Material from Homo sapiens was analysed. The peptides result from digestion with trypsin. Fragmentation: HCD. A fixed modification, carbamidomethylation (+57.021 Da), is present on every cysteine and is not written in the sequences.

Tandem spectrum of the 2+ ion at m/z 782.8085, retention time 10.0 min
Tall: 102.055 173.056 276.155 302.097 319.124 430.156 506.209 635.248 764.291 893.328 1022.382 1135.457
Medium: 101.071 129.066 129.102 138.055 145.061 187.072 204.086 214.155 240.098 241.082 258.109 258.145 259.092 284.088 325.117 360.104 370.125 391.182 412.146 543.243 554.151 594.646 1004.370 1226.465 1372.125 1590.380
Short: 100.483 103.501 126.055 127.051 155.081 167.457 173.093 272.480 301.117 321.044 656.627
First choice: DGEQIEQ[Deamidated]EEDDEK
Chance of being right: 99%
Calculated monoisotopic mass: 1563.6060 Da
Precursor mass error: -2.3 ppm
Protein match: Neural cell adhesion molecule 1 (NCAM1, P13591)
Residues: 250-262
Neutral mass: 1563.602 Da
Stretches of unproven order: D1-G2, E12-K13
What each peak is: 276.155: y2 | 391.182: y3 | 506.209: y4 | 635.248: y5 | 764.291: y6 | 893.328: y7 | 1022.382: y8 | 1135.457: y9 | 173.056: b2 | 302.097: b3 | 430.156: b4 | 543.243: b5 | 129.102: y1-H2O | 258.145: y2-H2O | 1004.370: y8-H2O | 284.088: b3-H2O | 412.146: b4-H2O | 145.061: a2 | 187.072: internal GE | 240.098: internal EQ-H2O | 241.082: internal EQ[Deamidated]-H2O | 258.109: internal EQ | 259.092: internal EQ[Deamidated] | 360.104: internal EDD | 101.071: Imm-Q | 102.055: Imm-E